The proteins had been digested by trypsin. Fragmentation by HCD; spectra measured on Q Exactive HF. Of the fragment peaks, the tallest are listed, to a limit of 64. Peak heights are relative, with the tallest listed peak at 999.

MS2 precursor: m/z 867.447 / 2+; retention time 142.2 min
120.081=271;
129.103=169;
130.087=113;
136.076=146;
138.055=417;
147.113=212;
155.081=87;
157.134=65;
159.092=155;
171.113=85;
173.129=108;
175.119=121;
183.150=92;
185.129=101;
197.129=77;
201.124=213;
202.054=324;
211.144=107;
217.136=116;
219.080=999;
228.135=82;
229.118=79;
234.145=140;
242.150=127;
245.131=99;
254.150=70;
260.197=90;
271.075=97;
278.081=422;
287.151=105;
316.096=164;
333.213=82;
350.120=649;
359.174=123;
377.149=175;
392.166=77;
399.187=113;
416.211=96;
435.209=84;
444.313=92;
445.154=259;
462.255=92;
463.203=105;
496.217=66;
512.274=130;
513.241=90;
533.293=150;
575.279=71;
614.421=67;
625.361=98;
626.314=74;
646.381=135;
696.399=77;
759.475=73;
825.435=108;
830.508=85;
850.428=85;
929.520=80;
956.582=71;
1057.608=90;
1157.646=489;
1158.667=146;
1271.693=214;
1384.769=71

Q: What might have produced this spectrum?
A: AM[Oxidation]MLNPTEALLAEVSK
Match probability: 0.99
Could also be: none in contention

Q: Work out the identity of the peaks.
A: 147.113: y1 +K; 234.145: y2 +S; 333.213: y3 +V; 462.255: y4 +E; 533.293: y5 +A; 646.381: y6 +L; 830.508: y8 +AL; 1157.646: y11 +PTE; 1271.693: y12 +N; 1384.769: y13 +L; 219.080: b2 +AM[Oxidation]; 350.120: b3 +M; 463.203: b4 +L; 129.103: y1-H2O; 130.087: y1-NH3; 155.081: b2-CH4SO; 435.209: a4; 359.174: internal MLN; 392.166: internal M[Oxidation]ML; 399.187: internal PTEA; 512.274: internal PTEAL; 625.361: internal PTEALL

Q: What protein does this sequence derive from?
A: EF-hand domain-containing protein (mlc-7, Q69Z12, Caenorhabditis elegans), residues 36 to 51.